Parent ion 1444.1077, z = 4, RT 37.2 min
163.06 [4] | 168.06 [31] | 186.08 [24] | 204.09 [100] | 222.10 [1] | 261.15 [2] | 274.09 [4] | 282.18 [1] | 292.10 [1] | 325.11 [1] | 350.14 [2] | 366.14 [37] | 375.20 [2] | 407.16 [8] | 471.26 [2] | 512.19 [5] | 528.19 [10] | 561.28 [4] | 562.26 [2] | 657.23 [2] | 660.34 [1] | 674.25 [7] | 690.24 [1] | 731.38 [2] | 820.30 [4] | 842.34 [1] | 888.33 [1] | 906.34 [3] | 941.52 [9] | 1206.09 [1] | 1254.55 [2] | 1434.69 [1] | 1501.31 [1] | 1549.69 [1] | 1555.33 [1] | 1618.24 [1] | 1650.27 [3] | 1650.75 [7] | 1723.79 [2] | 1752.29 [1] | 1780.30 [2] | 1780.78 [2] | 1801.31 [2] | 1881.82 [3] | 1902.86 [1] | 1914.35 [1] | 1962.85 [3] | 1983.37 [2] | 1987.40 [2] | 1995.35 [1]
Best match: no confident match
Precursor neutral mass: 5772.402 Da

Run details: Cleavage enzyme: trypsin. Frag. method: HCD.